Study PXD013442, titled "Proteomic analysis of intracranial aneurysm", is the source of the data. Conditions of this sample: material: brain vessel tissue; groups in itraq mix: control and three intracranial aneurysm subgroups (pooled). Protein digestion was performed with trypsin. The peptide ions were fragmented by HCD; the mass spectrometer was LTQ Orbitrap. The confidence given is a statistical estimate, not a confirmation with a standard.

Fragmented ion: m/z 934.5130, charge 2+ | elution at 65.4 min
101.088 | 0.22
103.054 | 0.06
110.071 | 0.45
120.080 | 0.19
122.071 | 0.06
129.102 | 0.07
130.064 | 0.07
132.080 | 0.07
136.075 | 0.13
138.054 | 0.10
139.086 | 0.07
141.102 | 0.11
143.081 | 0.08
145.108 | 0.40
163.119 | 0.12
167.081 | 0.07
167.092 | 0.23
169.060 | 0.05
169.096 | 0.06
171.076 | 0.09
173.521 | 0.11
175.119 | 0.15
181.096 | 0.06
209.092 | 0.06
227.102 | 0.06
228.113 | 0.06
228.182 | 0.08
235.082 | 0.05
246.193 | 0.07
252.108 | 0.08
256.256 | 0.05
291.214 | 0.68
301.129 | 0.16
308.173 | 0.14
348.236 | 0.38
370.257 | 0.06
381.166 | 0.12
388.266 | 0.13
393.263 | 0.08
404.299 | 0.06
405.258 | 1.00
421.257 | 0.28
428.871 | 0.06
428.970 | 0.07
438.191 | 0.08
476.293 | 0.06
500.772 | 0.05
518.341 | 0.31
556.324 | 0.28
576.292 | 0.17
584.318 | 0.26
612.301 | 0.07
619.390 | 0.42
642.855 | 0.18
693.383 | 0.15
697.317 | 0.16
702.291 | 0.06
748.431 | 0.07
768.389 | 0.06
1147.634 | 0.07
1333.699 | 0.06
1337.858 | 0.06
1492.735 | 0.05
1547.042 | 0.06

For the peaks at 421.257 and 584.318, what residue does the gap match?
Gap: 163.061 | Match: tyrosine (Y) | Residue mass: 163.063

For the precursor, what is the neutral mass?
(m/z − 1.00728) × 2 = 1867.011 Da.

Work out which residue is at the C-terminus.
K (lysine).

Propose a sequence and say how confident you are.
[+144.1021]-YLYHGQTLETLGGK[+144.1021]
Certainty: confident, 99%

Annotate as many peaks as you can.
immonium H at 110.071, immonium Y at 136.075, tag ion at 145.108, y1+ at 291.214, internal YH at 301.129, b1+ at 308.173, y2+ at 348.236, a2+ at 393.263, y3+ at 405.258, b2+ at 421.257, y4+ at 518.341, a3+ at 556.324, b3+ at 584.318, y5+ at 619.390, y11++ at 642.855, y6+ at 748.431, y10+ at 1147.634

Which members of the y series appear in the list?
y1, y2, y3, y4, y5, y6, y10 and y11.

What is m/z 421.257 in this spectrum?
The ion observed at m/z 421.257 is b2+. It represents the first 2 residues (YL), charge 1+.